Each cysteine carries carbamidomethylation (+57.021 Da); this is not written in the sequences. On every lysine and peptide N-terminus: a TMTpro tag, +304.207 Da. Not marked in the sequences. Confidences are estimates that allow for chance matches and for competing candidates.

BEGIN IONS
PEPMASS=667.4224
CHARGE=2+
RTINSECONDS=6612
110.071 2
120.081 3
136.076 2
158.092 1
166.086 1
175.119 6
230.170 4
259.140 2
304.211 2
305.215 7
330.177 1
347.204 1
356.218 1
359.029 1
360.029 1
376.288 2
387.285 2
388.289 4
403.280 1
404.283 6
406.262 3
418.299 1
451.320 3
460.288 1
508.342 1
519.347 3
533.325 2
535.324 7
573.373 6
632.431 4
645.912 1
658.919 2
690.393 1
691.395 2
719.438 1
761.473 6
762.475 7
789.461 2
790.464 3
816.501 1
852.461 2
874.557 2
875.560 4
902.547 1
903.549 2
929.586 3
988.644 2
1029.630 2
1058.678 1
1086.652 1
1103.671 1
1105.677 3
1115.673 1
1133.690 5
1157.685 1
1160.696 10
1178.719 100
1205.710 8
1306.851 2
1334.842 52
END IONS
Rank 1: TLIEILATR
Probability: 0.90
Modified residues: only the fixed ones; Molecular formula: C54[13C]7H109N13[15N]2O17; Error: +0.1 ppm; Intensity explained: 14%; Cleavages seen: 8 of 8; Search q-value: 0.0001; Neutral mass: 1332.830 Da
Peak identities:
mz,ion
175.119,y1
347.204,y3
460.288,y4
573.373,y5
406.262,b1
519.347,b2
632.431,b3
761.473,b4
874.557,b5
1058.678,b7
158.092,y1-NH3
259.140,y2-NH3
330.177,y3-NH3
305.215,cleaved tag

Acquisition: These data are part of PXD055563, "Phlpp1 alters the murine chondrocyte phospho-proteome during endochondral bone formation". The biological material was derived from Mus musculus. Experimental condition: material: chondrocytes; extract: total protein (unenriched); fraction: 07. The sample was digested using trypsin. The instrument used was Orbitrap Fusion Lumos.